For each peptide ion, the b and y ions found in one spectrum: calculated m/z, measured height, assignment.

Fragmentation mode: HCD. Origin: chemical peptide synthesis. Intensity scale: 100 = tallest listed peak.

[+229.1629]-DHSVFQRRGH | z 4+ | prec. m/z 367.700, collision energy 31
> 156.077 = 70 y1
> 213.098 = 5 y2
> 241.632 = 56 b2^2+
> 285.148 = 19 b3^2+
> 329.514 = 12 y8^3+
> 334.682 = 4 b4^2+
> 345.197 = 79 b1
> 369.199 = 5 y3
> 375.200 = 7 y9^3+
> 400.717 = 33 y6^2+
> 419.233 = 8 b8^3+
> 438.241 = 79 b9^3+
> 450.252 = 41 y7^2+
> 472.245 = 3 b6^2+
> 482.256 = 23 b2
> 493.768 = 100 y8^2+
> 569.288 = 6 b3

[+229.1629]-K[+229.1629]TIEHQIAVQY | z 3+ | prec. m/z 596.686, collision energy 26
> 182.081 = 10 y1
> 310.140 = 8 y2
> 401.284 = 1 b3^2+
> 409.208 = 1 y3
> 465.805 = 14 b4^2+
> 534.334 = 68 b5^2+
> 598.364 = 100 b6^2+

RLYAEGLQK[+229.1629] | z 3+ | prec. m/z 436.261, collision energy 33
> 252.671 = 4 y2^2+
> 270.192 = 4 b2
> 309.213 = 1 y3^2+
> 317.171 = 4 b5^2+
> 345.682 = 1 b6^2+
> 376.276 = 78 y1
> 433.256 = 10 b3
> 504.334 = 77 y2
> 617.418 = 2 y3
> 633.336 = 19 b5
> 674.440 = 3 y4
> 690.357 = 100 b6
> 803.441 = 10 b7

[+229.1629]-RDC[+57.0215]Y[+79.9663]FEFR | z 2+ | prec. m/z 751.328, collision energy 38
> 175.119 = 58 y1
> 322.187 = 100 y2
> 386.271 = 22 b1
> 451.230 = 4 y3
> 452.683 = 8 b4^2+
> 501.298 = 18 b2
> 526.217 = 5 b5^2+
> 590.738 = 25 b6^2+
> 598.298 = 3 y4
> 664.273 = 9 b7^2+
> 841.328 = 4 y5
> 904.359 = 4 b4
> 1001.359 = 16 y6
> 1116.386 = 20 y7
> 1180.470 = 16 b6
> 1327.538 = 8 b7

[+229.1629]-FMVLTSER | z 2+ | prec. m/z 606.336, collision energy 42
> 175.119 = 100 y1
> 304.162 = 8 y2
> 377.239 = 55 b1
> 391.194 = 9 y3
> 492.241 = 10 y4
> 508.279 = 78 b2
> 605.325 = 13 y5
> 607.348 = 99 b3
> 704.394 = 10 y6
> 720.432 = 28 b4
> 821.479 = 8 b5
> 835.434 = 16 y7
> 908.511 = 4 b6

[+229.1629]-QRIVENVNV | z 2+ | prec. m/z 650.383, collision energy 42
> 118.086 = 4 y1
> 232.129 = 10 y2
> 358.229 = 6 b1
> 363.745 = 10 b4^2+
> 428.266 = 49 b5^2+
> 485.288 = 100 b6^2+
> 514.330 = 9 b2
> 534.822 = 15 b7^2+
> 591.843 = 16 b8^2+
> 627.414 = 3 b3
> 726.482 = 4 b4
> 855.525 = 20 b5
> 969.568 = 39 b6
> 1068.636 = 3 b7

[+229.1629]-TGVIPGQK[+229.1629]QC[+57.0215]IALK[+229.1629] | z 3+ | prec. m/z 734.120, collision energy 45
> 331.218 = 19 b1
> 376.276 = 33 y1
> 388.239 = 58 b2
> 487.308 = 100 b3
> 489.360 = 18 y2
> 560.397 = 21 y3
> 600.392 = 40 b4
> 620.395 = 2 b8^2+
> 659.918 = 1 y7^2+
> 673.481 = 7 y4
> 684.424 = 3 b9^2+
> 752.458 = 3 y9^2+
> 754.466 = 3 b6
> 764.440 = 6 b10^2+
> 800.984 = 8 y10^2+
> 820.982 = 2 b11^2+
> 833.512 = 10 y5
> 882.525 = 5 b7
> 961.570 = 7 y6
> 1600.961 = 3 y10

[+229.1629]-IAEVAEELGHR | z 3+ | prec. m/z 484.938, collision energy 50
> 156.593 = 3 y2^2+
> 175.119 = 45 y1
> 185.103 = 3 y3^2+
> 312.178 = 7 y2
> 343.254 = 55 b1
> 369.199 = 26 y3
> 414.291 = 67 b2
> 482.283 = 17 y4
> 543.334 = 100 b3
> 611.326 = 7 y5
> 642.402 = 19 b4
> 713.440 = 6 b5
> 740.369 = 4 y6
> 811.406 = 2 y7
> 842.482 = 2 b6

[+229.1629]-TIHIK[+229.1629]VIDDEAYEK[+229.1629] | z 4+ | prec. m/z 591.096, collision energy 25
> 253.163 = 2 y2^2+
> 291.184 = 4 b3^2+
> 334.694 = 21 y3^2+
> 351.239 = 4 b5^3+
> 370.213 = 4 y4^2+
> 376.276 = 34 y1
> 384.262 = 12 b6^3+
> 421.957 = 9 b7^3+
> 460.299 = 11 b8^3+
> 498.641 = 21 b9^3+
> 505.318 = 59 y2
> 526.355 = 4 b5^2+
> 541.655 = 57 b10^3+
> 565.334 = 100 b11^3+
> 619.689 = 16 b12^3+
> 632.431 = 5 b7^2+
> 662.703 = 18 b13^3+
> 668.382 = 43 y3
> 689.945 = 5 b8^2+
> 739.419 = 11 y4
> 747.458 = 9 b9^2+
> 811.980 = 23 b10^2+
> 834.466 = 2 y10^2+
> 847.498 = 64 b11^2+
> 868.461 = 2 y5
> 929.030 = 9 b12^2+
> 983.488 = 2 y6
> 1098.515 = 5 y7

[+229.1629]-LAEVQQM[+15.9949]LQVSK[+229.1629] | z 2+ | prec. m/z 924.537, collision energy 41
> 343.254 = 55 b1
> 376.276 = 30 y1
> 414.291 = 44 b2
> 463.308 = 45 y2
> 543.334 = 100 b3
> 562.376 = 22 y3
> 642.402 = 37 b4
> 690.435 = 13 y4
> 770.461 = 30 b5
> 803.519 = 9 y5
> 898.520 = 18 b6
> 1045.555 = 1 b7

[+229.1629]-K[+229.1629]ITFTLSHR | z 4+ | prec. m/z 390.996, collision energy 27
> 156.593 = 4 y2^2+
> 175.119 = 16 y1
> 200.109 = 10 y3^2+
> 256.651 = 6 y4^2+
> 294.218 = 4 b1^2+
> 307.174 = 3 y5^2+
> 312.178 = 17 y2
> 350.760 = 18 b2^2+
> 399.210 = 100 y3
> 401.284 = 93 b3^2+
> 474.818 = 86 b4^2+
> 512.294 = 34 y4
> 525.342 = 87 b5^2+
> 581.884 = 7 b6^2+
> 613.342 = 10 y5
> 625.400 = 1 b7^2+

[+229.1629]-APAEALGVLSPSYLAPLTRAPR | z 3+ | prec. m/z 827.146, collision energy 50
> 172.108 = 1 y3^2+
> 175.119 = 16 y1
> 250.159 = 1 y4^2+
> 272.172 = 14 y2
> 301.207 = 70 b1
> 343.209 = 11 y3
> 398.260 = 8 b2
> 405.751 = 4 y7^2+
> 469.297 = 26 b3
> 499.310 = 2 y4
> 598.340 = 97 b4
> 600.358 = 3 y5
> 669.377 = 100 b5
> 671.385 = 3 y12^2+
> 782.461 = 28 b6
> 810.494 = 5 y7
> 839.482 = 78 b7
> 881.532 = 3 y8
> 938.551 = 13 b8
> 994.616 = 1 y9
> 1051.635 = 2 b9
> 1341.764 = 1 y12

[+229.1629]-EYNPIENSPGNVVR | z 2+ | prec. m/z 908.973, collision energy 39
> 175.119 = 43 y1
> 274.187 = 9 y2
> 359.213 = 100 b1
> 373.256 = 8 y3
> 522.276 = 40 b2
> 636.319 = 71 b3
> 641.373 = 35 y6
> 728.405 = 12 y7
> 733.372 = 15 b4
> 842.448 = 31 y8
> 846.456 = 21 b5
> 971.490 = 15 y9
> 975.498 = 17 b6
> 1176.573 = 11 b8
> 1181.627 = 71 y11
> 1295.670 = 13 y12
> 1458.734 = 12 y13